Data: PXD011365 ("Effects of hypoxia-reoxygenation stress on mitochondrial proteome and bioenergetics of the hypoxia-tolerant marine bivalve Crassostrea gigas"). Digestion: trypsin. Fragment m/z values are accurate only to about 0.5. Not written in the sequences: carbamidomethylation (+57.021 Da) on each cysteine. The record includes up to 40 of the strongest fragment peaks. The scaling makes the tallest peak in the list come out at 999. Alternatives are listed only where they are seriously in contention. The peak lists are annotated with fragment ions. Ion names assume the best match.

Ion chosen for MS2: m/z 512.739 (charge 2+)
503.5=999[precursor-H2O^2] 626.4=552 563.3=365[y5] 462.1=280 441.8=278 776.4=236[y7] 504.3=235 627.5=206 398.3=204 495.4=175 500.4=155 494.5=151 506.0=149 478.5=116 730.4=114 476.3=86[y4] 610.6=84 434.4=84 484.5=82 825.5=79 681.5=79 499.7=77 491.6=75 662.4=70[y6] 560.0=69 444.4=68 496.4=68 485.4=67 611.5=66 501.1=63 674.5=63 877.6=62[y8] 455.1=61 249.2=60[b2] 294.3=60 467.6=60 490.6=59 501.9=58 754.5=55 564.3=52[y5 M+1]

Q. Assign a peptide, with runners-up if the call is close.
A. FTNVSDEGR
Certainty: 0.99

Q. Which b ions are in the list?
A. b2.

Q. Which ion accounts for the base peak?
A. Peak at m/z 503.5, assigned precursor-H2O^2: the whole peptide after loss of water.

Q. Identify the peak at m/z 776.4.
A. m/z 776.4 = y7; the last 7 residues (NVSDEGR), charge 1+.